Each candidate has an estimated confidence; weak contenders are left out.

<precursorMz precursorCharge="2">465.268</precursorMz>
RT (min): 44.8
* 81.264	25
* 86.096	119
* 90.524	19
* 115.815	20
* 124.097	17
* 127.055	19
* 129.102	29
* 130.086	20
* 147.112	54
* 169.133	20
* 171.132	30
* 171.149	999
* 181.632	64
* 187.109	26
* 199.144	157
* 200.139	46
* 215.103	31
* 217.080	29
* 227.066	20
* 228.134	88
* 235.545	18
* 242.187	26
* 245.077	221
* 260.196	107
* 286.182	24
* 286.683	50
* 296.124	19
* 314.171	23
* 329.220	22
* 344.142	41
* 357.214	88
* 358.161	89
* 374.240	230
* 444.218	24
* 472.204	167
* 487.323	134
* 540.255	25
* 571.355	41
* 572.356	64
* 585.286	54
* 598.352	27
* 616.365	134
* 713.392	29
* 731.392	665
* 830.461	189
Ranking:
1) VVDEINLK, probability 99%
Mods: none
Formula: C41H72N10O14
Monoisotopic mass: 928.5229 Da
Intensity explained: 87%
Order not fixed by the main ion series: none
Peak identities:
* 81.264	25 none
* 86.096	119 Imm-L/I
* 90.524	19 none
* 115.815	20 none
* 124.097	17 none
* 127.055	19 none
* 129.102	29 y1-H2O
* 130.086	20 y1-NH3
* 147.112	54 y1
* 169.133	20 none
* 171.132	30 none
* 171.149	999 a2
* 181.632	64 none
* 187.109	26 int. VD-CO
* 199.144	157 b2
* 200.139	46 int. IN-CO
* 215.103	31 int. VD
* 217.080	29 int. DE-CO
* 227.066	20 int. DE-H2O
* 228.134	88 int. IN
* 235.545	18 none
* 242.187	26 y2-H2O
* 245.077	221 int. DE
* 260.196	107 y2
* 286.182	24 none
* 286.683	50 none
* 296.124	19 none
* 314.171	23 b3
* 329.220	22 none
* 344.142	41 int. VDE
* 357.214	88 y3-NH3
* 358.161	89 int. DEI
* 374.240	230 y3
* 444.218	24 none
* 472.204	167 int. DEIN
* 487.323	134 y4
* 540.255	25 none
* 571.355	41 none
* 572.356	64 none
* 585.286	54 none
* 598.352	27 y5-H2O
* 616.365	134 y5
* 713.392	29 none
* 731.392	665 y6
* 830.461	189 y7

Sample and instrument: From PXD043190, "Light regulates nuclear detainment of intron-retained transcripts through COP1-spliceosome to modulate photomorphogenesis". The analysed material came from Arabidopsis thaliana. The study asks how light and the E3 ligase COP1 control intron retention and nuclear detainment of intron-retained transcripts through the spliceosome during Arabidopsis seedling photomorphogenesis. For this proteomics part, tagged dominant cop1-6 suppressor proteins (DCS1–DCS6) were immunoprecipitated from overexpression lines, and co-purified proteins were identified to define the DCS interactomes and their links to the spliceosome. Sample conditions: genotype: DCS1 overexpression (YFP tag); treatment: immunoprecipitation bait DCS1 (YFP tag). Digest: trypsin. The instrument in this experiment was Orbitrap Fusion; ions were fragmented by HCD.